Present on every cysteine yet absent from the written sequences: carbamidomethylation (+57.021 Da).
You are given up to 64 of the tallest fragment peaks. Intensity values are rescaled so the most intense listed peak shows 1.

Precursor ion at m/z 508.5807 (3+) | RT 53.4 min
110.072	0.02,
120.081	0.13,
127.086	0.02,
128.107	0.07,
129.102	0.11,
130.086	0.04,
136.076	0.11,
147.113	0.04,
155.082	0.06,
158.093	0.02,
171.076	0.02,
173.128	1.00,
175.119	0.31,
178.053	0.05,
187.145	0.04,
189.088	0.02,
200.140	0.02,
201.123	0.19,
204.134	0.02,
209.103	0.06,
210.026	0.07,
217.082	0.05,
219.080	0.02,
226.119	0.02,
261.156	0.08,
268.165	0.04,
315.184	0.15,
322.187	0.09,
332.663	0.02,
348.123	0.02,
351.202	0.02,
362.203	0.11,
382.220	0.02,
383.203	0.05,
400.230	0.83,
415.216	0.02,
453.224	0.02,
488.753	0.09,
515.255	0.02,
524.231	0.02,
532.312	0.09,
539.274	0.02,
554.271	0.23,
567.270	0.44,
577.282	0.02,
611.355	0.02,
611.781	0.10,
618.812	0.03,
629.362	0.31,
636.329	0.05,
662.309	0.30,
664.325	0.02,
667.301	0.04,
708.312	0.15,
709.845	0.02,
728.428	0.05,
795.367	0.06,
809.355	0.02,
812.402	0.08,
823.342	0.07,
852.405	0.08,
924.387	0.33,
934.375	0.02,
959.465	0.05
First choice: SLTDMFSARDPQR (99%)
Mods: none; Molecular formula: C63H102N20O22S; Theoretical neutral mass: 1522.7198 Da; Share of listed intensity explained: 53%; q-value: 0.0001; Protein's organism: Dreissena polymorpha
Marked peaks: a2 173.128 | y3 400.230 | y1 175.119 | y11(2+) 662.309 | y9(2+) 554.271 | b2 201.123 | imm F 120.081 | y10(2+) 611.781 | y8(2+) 488.753 | y7-NH3 812.402 | internal-TD 217.082 | y3-NH3 383.203 | y8-NH3 959.465 | internal-PQ 226.119 | y3-H2O 382.220 | internal-TDM 348.123 | y1-NH3 158.093 | y7(2+) 415.216 | internal-TD-CO 189.088 | y12-H2O(2+) 709.845 | y4 515.255
Probable co-eluting peptide: AHLMNPMVPGLTGGK/3 at m/z 508.27, with y1 147.113 | y2 204.134 | b2 209.103 | y3 261.156 | b3 322.187 | y4 362.203 | b4 453.224 | y6 532.312 | b5 567.270 | y7 629.362 | b6 664.325 | y8 728.428 | b7 795.367

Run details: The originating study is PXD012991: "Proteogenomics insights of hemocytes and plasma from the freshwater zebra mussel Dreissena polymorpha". Taxon: Dreissena polymorpha. Proteins were subjected to digestion with trypsin. Spectra were acquired on Q Exactive.